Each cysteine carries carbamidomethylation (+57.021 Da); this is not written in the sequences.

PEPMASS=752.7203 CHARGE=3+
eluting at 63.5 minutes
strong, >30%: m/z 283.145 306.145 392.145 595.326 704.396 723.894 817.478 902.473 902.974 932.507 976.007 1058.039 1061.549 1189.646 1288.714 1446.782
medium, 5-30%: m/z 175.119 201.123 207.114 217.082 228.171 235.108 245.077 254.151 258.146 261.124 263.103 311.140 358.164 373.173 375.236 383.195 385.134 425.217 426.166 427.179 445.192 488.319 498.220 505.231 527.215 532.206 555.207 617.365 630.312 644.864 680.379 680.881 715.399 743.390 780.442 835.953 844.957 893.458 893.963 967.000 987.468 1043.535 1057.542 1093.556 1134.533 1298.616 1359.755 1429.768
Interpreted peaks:
  175.119 y1+
  201.123 internal IS
  207.114 internal AY-CO
  217.082 internal SE
  228.171 internal VK
  235.108 internal AY
  245.077 internal DE
  258.146 internal KE
  263.103 internal FD
  283.145 internal YF-CO
  306.145 b3+
  311.140 internal YF
  358.164 internal DEI
  373.173 internal KED
  375.236 y3+
  392.145 internal FDE
  426.166 internal YFD
  445.192 internal DEIS
  488.319 y4+
  505.231 internal FDEI
  555.207 internal YFDE
  595.326 y10++
  617.365 y5+
  644.864 y11++
  680.379 y12++
  680.881 y12++ 13C
  704.396 y6+
  723.894 y13++
  780.442 y14++
  817.478 y7+
  835.953 y15-H2O++
  844.957 y15++
  893.963 y16-NH3++
  902.473 y16++
  902.974 y16++ 13C
  932.507 y8+
  967.000 y17-H2O++
  976.007 y17++
  1043.535 y9-H2O+
  1057.542 y18++
  1058.039 y18++ 13C
  1061.549 y9+
  1189.646 y10+
  1288.714 y11+
  1359.755 y12+
  1429.768 y13-NH3+
  1446.782 y13+
Call: AAYFDEISAVKEDISELSLR
Confidence in the match: near certain
Molecular formula: C100H158N24O35
Calculated mass: 2255.1321 Da
Error: +3.1 ppm
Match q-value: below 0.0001
Measured neutral mass: 2255.139 Da
Order taken from the database: S18-L19

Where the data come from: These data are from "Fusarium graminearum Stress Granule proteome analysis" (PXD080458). Sample origin: Fusarium graminearum. Experimental condition: extract: stress granule-enriched fraction. Peptides were generated by digestion with trypsin. Acquisition instrument: Q Exactive.